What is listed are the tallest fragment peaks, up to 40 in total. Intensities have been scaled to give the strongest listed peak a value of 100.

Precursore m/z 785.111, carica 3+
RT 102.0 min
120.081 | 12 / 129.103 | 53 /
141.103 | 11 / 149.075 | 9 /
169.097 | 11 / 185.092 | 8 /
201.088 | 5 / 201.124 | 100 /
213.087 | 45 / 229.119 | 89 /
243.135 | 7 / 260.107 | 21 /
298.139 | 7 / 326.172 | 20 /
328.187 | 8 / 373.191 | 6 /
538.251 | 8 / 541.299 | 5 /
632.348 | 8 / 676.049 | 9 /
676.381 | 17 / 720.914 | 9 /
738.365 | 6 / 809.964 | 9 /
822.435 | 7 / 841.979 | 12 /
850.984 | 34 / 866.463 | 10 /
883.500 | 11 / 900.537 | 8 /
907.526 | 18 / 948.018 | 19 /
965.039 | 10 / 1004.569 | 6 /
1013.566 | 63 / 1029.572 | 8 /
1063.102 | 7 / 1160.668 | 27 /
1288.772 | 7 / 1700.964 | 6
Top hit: DIVPDLPDSLKPKLKSQAFEL (confidence 90%)
PTMs: none; Theoretical neutral mass: 2352.2941 Da; Intensity explained: 71%; Cleavages seen: 8 of 20; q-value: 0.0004; Precursor neutral mass: 2352.311 Da
Fragment annotation: 120.08 = F immonium | 185.09 = internal PD-CO | 201.12 = a2 | 213.09 = internal PD | 229.12 = b2 | 243.14 = y2-H2O | 326.17 = internal PDL | 328.19 = b3 | 538.25 = internal PDLPD | 541.30 = internal PDSLK | 676.05 = y18³⁺ | 676.38 = y18³⁺ iso1 | 822.44 = y7 | 841.98 = y15-H2O²⁺ | 850.98 = y15²⁺ | 907.53 = y16²⁺ | 965.04 = y17²⁺ | 1004.57 = y18-H2O²⁺ | 1013.57 = y18²⁺ | 1063.10 = y19²⁺ | 1160.67 = y10 | 1288.77 = y11 | 1700.96 = y15

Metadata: The proteins were cleaved with Asp-N. The instrument was Orbitrap Exploris 480, and the fragmentation method was HCD.